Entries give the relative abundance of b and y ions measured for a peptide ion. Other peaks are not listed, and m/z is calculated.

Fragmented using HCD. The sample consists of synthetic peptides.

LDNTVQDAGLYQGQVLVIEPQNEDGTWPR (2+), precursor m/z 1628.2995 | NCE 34
175.119 19 y1
272.172 23 y2
616.320 79 y5
1199.544 100 y10
1328.587 46 y11
1441.671 22 y12
1540.739 17 y13
1653.823 14 y14

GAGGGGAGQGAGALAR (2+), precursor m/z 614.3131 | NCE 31
129.066 11 b2
175.119 30 y1
186.087 13 b3
243.109 17 b4
246.156 8 y2
300.130 16 b5
357.152 9 b6
359.240 8 y3
400.722 1 y9(2+)
428.189 5 b7
430.277 4 y4
436.241 2 y10(2+)
485.210 7 b8
487.299 23 y5
493.262 4 y12(2+)
550.284 9 y14(2+)
558.336 11 y6
585.802 2 y15(2+)
613.269 3 b9
615.357 100 y7
741.327 2 b11
743.416 20 y8
800.437 67 y9
869.386 1 b13
871.474 19 y10
928.496 17 y11
982.470 1 b14
985.517 12 y12
1042.539 3 y13
1053.507 2 b15
1099.560 6 y14

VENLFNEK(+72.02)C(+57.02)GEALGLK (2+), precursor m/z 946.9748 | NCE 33
147.113 23 y1
229.118 57 b2
260.197 12 y2
317.218 44 y3
343.161 100 b3
430.302 27 y4
456.245 17 b4
501.340 35 y5
603.314 6 b5
630.382 7 y6
687.404 33 y7
832.919 7 y14(2+)
846.399 4 b7
1046.515 2 b8

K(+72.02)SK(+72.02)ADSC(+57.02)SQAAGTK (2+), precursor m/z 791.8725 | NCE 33
147.113 36 y1
288.155 68 b2
305.182 60 y3
376.219 59 y4
447.256 70 y5
488.271 100 b3
662.347 49 y7

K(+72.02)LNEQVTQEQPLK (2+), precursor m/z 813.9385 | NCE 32
147.113 35 y1
260.197 11 y2
314.207 47 b2
357.250 88 y3
428.250 27 b3
485.308 12 y4
557.293 22 b4
600.317 2 y10(2+)
614.351 13 y5
684.344 4 b11(2+)
685.352 20 b5
742.409 4 y6
784.420 13 b6
843.457 53 y7
885.468 3 b7
942.525 32 y8
1070.584 21 y9
1142.569 17 b9
1199.627 26 y10
1313.670 100 y11
1426.754 13 y12

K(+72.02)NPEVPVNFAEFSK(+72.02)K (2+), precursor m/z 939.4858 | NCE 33
147.113 4 y1
315.166 53 b2
347.229 5 y2
412.219 6 b3
434.261 7 y3
541.262 16 b4
581.329 14 y4
619.824 5 y10(2+)
640.330 5 b5
669.359 3 y11(2+)
710.372 9 y5
766.375 2 b13(2+)
781.409 12 y6
782.406 7 y13(2+)
928.477 9 y7
1042.520 14 y8
1141.589 4 y9
1238.642 100 y10
1337.710 12 y11
1466.753 3 y12
1563.805 22 y13

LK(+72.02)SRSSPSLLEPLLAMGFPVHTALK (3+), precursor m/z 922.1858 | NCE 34
147.113 5 y1
201.123 2 b3(2+)
260.197 3 y2
285.174 5 y5(2+)
314.207 14 b2
331.234 1 y3
383.235 2 y7(2+)
401.239 2 b3
485.279 3 y9(2+)
569.341 100 y5
668.409 10 y6
797.464 1 b14(2+)
1017.576 2 y19(2+)
1104.609 4 y21(2+)

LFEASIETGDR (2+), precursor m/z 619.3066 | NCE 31
175.119 100 y1
261.160 79 b2
347.167 24 y3
389.190 10 y7(2+)
390.202 30 b3
448.215 22 y4
461.239 6 b4
548.271 11 b5
577.258 29 y5
690.342 50 y6
777.374 69 y7
848.411 74 y8
977.453 84 y9
1124.522 6 y10

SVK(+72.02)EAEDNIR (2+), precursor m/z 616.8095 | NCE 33
175.119 29 y1
187.108 11 b2
288.203 7 y2
387.224 22 b3
402.246 18 y3
516.266 2 b4
517.273 15 y4
523.759 26 y8(2+)
646.315 25 y5
717.353 91 y6
846.395 100 y7
1046.511 82 y8

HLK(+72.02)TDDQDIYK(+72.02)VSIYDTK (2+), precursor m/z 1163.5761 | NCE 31
147.113 23 y1
248.160 56 y2
251.150 76 b2
363.187 23 y3
451.266 24 b3
526.251 67 y4
552.314 3 b4
569.772 11 b9(2+)
639.335 17 y5
651.304 2 b10(2+)
667.341 16 b5
726.367 100 y6
751.362 6 b11(2+)
772.896 6 y12(2+)
782.368 15 b6
800.896 3 b12(2+)
825.435 12 y7
844.412 11 b13(2+)
910.427 2 b7
938.447 10 y15(2+)
982.486 1 b15(2+)
1025.453 26 b8
1025.551 15 y8
1090.523 1 b17(2+)
1138.537 30 b9
1188.615 16 y9
1301.601 18 b10
1301.699 7 y10
1501.717 23 b11
1544.784 9 y12
1600.785 23 b12
1659.811 2 y13
1774.838 9 y14
1800.901 2 b14
1875.886 12 y15

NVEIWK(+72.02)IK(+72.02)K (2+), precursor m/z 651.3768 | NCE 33
147.113 24 y1
214.119 91 b2
343.161 63 b3
347.229 74 y2
423.758 11 y5(2+)
456.245 7 b4
460.313 55 y3
480.300 2 y6(2+)
642.325 7 b5
660.429 45 y4
842.441 2 b6
846.508 97 y5
955.525 2 b7
959.592 55 y6
1088.635 100 y7

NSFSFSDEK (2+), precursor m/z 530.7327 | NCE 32
147.113 28 y1
202.082 62 b2
276.155 44 y2
349.151 22 b3
391.182 30 y3
430.195 3 y7(2+)
436.183 3 b4
478.214 26 y4
625.283 40 y5
712.315 100 y6
785.310 1 b7
859.383 57 y7
946.415 11 y8